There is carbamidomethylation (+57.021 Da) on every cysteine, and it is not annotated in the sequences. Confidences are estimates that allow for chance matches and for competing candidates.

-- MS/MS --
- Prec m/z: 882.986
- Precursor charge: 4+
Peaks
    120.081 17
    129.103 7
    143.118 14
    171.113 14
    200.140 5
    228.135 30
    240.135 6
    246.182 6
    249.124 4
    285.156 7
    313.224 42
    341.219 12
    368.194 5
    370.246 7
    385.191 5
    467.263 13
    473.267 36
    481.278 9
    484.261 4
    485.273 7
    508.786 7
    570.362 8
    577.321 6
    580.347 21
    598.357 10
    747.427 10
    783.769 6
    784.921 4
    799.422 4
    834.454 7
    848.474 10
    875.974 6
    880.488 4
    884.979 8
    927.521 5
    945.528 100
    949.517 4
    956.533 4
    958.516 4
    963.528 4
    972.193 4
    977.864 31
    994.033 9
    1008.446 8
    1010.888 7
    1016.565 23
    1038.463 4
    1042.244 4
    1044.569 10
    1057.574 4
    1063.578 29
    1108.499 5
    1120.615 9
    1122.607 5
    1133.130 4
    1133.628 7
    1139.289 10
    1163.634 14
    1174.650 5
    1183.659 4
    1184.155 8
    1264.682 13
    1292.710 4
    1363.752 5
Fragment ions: nothing assigned
Peptide: none found
Neutral mass: 3527.915 Da

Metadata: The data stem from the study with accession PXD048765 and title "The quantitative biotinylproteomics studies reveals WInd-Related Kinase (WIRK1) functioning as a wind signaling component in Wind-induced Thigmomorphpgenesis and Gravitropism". Source organism: Arabidopsis thaliana. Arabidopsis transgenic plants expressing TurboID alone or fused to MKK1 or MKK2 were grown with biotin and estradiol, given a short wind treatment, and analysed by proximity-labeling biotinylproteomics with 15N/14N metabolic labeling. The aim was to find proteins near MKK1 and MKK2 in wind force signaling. The sample: material: aerial parts; treatment: wind 4 m/s for 5 min; genotype: MKK1-TurboID transgenic. The measurements were made on Orbitrap Fusion Lumos.